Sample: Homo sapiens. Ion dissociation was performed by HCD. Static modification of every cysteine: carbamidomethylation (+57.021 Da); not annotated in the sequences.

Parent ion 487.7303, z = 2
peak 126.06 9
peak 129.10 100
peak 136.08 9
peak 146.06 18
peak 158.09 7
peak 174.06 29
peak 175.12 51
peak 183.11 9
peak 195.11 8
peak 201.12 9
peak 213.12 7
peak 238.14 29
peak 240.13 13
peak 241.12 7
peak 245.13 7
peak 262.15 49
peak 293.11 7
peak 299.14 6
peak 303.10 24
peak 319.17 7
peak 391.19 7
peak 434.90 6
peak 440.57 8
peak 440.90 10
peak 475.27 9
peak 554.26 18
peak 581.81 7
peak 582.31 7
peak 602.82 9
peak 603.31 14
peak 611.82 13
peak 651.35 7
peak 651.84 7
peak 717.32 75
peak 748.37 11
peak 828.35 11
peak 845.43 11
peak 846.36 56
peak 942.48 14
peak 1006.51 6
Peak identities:
175.12 y1
262.15 y2
391.19 y3
554.26 y4
717.32 y5
846.36 y6
158.09 y1-NH3
245.13 y2-NH3
828.35 y6-H2O
240.13 b2-H2O
241.12 b2-NH3
293.11 EY internal
136.08 immonium Y
Match: KEYYESR (90%)
Modifications: none
Chemical formula: C43H63N11O15
Calculated mass: 973.4505 Da
Precursor mass error: -4.6 ppm
Intensity explained: 45%
From protein: Procollagen galactosyltransferase 2 (COLGALT2, Q8IYK4)
Neutral mass: 973.446 Da